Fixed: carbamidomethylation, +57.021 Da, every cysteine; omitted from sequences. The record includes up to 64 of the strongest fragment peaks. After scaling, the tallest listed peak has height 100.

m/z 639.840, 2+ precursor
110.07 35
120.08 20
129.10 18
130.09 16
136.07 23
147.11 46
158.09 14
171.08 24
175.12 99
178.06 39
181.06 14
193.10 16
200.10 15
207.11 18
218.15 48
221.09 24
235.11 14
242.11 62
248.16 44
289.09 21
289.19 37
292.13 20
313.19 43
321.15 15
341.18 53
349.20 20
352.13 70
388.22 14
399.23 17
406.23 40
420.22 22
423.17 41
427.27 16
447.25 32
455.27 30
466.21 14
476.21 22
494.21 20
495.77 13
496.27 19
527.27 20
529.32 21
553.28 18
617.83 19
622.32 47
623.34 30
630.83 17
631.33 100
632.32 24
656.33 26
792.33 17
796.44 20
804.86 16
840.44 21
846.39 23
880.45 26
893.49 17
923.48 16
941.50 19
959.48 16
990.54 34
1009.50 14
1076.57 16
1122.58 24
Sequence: RLEQEIATYR (confidence 99%)
Molecular formula: C55H91N17O18
Monoisotopic mass: 1277.6728 Da
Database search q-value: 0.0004
Neutral mass: 1277.665 Da
Termini: one end was not made by the enzyme
Order not shown by the fragments: Q4-E5, I6-A7
Ion assignments:
imm(Y) 136.07
y1-NH3 158.09
y1 175.12
y2-NH3 321.15
b3 399.23
y9-NH3^2 553.28
parent-H2O^2 630.83
parent-NH3^2 631.33
b5 656.33
b7 840.44
y7 880.45
b8-H2O 923.48
b8 941.50
y8 1009.50
y9 1122.58

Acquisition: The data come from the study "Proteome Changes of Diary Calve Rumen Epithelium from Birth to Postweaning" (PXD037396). Sampled organism(s): Bos taurus. The sample: strain: Holstein; material: rumen epithelium. Digestion enzyme: trypsin. Instrument and fragmentation method: Q Exactive HF, HCD.